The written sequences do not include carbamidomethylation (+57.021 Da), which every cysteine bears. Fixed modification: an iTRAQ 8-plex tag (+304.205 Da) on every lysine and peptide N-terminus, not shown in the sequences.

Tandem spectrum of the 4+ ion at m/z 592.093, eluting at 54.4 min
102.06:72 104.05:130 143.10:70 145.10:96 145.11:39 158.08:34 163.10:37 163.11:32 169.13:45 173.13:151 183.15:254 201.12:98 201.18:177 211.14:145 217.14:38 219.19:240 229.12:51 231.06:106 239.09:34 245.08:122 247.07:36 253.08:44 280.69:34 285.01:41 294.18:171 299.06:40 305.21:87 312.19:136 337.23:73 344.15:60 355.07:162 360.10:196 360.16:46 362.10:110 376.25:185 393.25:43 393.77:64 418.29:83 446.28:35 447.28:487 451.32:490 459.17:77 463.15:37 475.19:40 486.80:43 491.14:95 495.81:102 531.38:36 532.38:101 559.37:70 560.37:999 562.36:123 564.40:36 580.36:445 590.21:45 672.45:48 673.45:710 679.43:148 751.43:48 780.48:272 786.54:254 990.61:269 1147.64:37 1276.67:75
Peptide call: AALILMDDEVPITVEK (prob. 0.99)
Mods: only the fixed ones
Chemical formula: C92[13C]14H181N23[15N]2O32S
Monoisotopic mass: 2364.3436 Da
Backbone bonds with an ion: 12 of 15
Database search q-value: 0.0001
Source protein: Large ribosomal subunit protein P1 (C7M84_013209, A0A423SWS8)
Protein positions: 12-27
Taxon: Penaeus vannamei
Assignments: immonium E (102.06), immonium M (104.05), int. TV-CO (173.13), int. PI-CO (183.15), int. TV (201.12), int. PI (211.14), int. EV (229.12), int. DD (231.06), int. DE (245.08), int. MD (247.07), int. PIT-H2O (294.18), tag ion (305.21), int. PIT (312.19), int. DEV (344.15), int. DDE (360.10), int. LMD (360.16), int. MDD (362.10), b1 (376.25), b2 (447.28), y1 (451.32), int. DDEV (459.17), int. LMDD (475.19), y6-H2O^2+ (486.80), int. MDDE (491.14), y6^2+ (495.81), a3 (532.38), b3 (560.37), y2 (580.36), b4 (673.45), y3 (679.43), y4 (780.48), b5 (786.54), y6 (990.61), b8 (1147.64), b9 (1276.67)

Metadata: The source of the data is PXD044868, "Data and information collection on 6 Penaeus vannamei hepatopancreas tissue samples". organism=Penaeus vannamei. Sample conditions: material: hepatopancreas; treatment: white spot syndrome virus infection; time: 12 h post infection. The digest was prepared with trypsin. Source instrument: Q Exactive HF.